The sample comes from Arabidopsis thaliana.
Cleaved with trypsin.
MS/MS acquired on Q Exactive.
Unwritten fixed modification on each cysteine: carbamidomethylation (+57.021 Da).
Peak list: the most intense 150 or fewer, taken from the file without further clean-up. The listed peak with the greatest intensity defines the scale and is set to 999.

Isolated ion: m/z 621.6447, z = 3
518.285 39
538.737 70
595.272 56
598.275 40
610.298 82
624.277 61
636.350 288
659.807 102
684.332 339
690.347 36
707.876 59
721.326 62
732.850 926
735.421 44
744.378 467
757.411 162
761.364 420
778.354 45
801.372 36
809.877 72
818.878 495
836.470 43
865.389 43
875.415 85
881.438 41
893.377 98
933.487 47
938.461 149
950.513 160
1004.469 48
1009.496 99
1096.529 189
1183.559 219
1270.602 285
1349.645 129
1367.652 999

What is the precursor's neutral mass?
The m/z less the proton mass (1.00728), all multiplied by 3, is 1861.912 Da.

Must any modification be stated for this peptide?
No, none.

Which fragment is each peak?
518.285 y4
598.275 int PEEIE
684.332 y13++
732.850 y14++
744.378 y6
761.364 y15++
809.877 y16-H2O++
818.878 y16++
875.415 y17++
881.438 y7
938.461 y8
1009.496 y9
1096.529 y10
1183.559 y11
1270.602 y12
1349.645 y13-H2O
1367.652 y13

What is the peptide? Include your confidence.
IIDGPPSSSAGHPEEIEK (99%)

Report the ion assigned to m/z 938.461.
The ion y8 gives the peak at m/z 938.461; it corresponds to the last 8 residues (GHPEEIEK), charge 1+.

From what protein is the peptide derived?
Pyrophosphate--fructose 6-phosphate 1-phosphotransferase subunit beta 2 (PFP-BETA2, F4JGR5), residues 54 to 71; number of other genes with the same peptide: 2.

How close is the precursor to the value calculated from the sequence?
Using the theoretical m/z of 621.6425, one obtains an error of +3.5 ppm.